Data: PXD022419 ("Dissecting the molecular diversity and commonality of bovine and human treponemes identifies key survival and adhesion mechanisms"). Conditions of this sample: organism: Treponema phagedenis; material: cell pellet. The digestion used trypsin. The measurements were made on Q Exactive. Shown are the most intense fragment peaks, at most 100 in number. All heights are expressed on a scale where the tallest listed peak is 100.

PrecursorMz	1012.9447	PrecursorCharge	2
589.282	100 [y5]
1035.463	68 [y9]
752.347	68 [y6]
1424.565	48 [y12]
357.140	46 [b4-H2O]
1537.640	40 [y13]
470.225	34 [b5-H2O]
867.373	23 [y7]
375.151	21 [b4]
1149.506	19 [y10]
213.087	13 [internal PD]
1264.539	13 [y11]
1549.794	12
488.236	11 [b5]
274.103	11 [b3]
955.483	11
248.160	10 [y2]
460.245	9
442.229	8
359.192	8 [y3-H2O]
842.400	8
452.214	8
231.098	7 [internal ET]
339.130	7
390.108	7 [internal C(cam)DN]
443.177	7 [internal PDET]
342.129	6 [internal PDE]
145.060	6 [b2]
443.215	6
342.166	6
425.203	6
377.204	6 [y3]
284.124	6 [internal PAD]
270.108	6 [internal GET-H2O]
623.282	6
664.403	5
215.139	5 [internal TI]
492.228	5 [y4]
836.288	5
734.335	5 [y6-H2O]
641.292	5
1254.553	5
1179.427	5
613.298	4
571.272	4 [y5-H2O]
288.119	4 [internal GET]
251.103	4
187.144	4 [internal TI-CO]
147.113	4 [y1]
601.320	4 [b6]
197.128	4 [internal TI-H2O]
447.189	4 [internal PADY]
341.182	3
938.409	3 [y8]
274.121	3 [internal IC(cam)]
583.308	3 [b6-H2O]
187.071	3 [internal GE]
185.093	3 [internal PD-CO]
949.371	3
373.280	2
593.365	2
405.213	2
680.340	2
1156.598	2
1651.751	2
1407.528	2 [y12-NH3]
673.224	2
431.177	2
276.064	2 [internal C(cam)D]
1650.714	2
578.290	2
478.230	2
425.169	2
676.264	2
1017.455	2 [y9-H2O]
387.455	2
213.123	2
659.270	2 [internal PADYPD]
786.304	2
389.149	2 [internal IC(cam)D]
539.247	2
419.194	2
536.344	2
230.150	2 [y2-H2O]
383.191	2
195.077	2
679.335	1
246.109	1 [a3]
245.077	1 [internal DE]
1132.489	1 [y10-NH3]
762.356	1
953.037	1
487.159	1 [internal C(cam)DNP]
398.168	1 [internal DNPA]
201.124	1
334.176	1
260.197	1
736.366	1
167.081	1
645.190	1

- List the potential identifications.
  1) SGETIIC(cam)DNPADYPDETK, probability 99%
Probable second peptide in the scan: VSDEVPPAHEC(cam)NEEDTASIIYTSGTTGR (3+), giving b4 431.177, y6 578.290, y7 679.335, y8 842.400, y9 955.483